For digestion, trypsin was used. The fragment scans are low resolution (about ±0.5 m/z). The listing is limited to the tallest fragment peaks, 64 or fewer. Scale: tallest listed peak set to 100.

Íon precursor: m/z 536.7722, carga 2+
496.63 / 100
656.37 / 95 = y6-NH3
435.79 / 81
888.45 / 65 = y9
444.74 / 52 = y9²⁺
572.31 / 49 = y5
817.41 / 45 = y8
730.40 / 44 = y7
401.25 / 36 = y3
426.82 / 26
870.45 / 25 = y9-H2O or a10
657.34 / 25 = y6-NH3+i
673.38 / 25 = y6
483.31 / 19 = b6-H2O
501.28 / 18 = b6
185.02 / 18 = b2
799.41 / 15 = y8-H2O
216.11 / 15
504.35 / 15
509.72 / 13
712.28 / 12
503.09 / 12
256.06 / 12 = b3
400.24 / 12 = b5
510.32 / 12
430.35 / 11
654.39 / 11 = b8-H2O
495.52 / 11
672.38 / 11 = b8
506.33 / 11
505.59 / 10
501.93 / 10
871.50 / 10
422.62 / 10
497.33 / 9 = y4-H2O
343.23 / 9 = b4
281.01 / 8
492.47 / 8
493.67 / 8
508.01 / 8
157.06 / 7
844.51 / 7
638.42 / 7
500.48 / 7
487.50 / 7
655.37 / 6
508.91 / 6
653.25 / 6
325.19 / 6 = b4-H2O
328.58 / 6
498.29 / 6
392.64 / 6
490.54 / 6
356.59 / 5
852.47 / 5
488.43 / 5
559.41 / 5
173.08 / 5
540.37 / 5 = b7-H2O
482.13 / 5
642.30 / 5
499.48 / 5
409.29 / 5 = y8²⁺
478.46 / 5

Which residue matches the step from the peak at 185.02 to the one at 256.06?
The separation is 71.04, consistent with alanine (A) at residue mass 71.04.

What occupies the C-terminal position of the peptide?
The residue is arginine (R).

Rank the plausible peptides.
AIASGTGNPER, probability 99%

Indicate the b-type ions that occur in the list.
b2, b3, b4, b5, b6 and b8.